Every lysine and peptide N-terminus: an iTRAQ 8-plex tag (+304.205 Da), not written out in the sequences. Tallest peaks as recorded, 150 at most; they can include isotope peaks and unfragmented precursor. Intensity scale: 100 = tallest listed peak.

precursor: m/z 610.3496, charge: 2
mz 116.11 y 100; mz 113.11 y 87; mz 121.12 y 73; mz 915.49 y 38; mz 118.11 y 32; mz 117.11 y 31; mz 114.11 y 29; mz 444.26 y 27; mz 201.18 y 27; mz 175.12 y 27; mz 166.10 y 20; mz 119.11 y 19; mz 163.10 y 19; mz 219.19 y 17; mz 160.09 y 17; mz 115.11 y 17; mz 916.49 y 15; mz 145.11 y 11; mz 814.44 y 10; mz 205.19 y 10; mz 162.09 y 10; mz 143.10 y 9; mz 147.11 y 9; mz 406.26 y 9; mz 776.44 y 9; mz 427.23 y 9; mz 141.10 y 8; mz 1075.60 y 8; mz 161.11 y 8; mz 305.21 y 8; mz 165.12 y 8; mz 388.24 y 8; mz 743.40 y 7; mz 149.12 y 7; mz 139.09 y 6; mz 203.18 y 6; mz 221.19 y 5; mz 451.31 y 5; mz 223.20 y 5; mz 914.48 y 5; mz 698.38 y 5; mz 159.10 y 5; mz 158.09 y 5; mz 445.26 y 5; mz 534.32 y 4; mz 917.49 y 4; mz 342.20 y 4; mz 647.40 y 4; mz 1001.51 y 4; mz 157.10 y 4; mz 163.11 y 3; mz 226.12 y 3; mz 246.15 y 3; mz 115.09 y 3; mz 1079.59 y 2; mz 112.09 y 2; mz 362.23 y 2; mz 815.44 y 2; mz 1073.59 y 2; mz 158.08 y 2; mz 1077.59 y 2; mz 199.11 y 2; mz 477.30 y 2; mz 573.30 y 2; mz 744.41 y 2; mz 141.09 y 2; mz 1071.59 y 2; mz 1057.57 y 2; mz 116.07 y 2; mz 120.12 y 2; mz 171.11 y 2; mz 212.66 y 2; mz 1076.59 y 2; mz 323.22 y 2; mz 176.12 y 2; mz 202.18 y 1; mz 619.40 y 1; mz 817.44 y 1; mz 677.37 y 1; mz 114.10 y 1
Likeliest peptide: TAGLEPTAR [very high, 99%]
Modifications: only the fixed ones
Share of listed intensity explained: 60%
Bonds covered: 7 of 8
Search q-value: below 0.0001
Organism: Acanthochromis polyacanthus
Order taken from the database: P6-T7
Ions assigned: 112.09 [Imm-R-NH3], 113.11 [reporter ion], 114.10 [reporter ion], 114.11 [reporter ion], 115.11 [reporter ion], 116.11 [reporter ion], 117.11 [reporter ion], 118.11 [reporter ion], 119.11 [reporter ion], 120.12 [reporter ion], 121.12 [reporter ion], 158.09 [y1-NH3], 175.12 [y1], 246.15 [y2], 305.21 [intact tag], 406.26 [b1], 427.23 [y4-NH3], 444.26 [y4], 445.26 [y4 M+1], 477.30 [b2], 534.32 [b3], 573.30 [y5], 647.40 [b4], 743.40 [y7], 776.44 [b5], 814.44 [y8], 815.44 [y8 M+1]

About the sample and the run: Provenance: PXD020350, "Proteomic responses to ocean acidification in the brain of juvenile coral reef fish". Origin (species): Acanthochromis polyacanthus. Experimental condition: material: whole brain; time: juvenile, 5 weeks old; extract: protein, tryptic peptides, SCX fractionated; mixed channels: control and elevated CO2 (short-term, long-term, inter-generational) for sensitive and tolerant parental phenotypes. Proteins were digested with trypsin. Instrument = Q Exactive HF.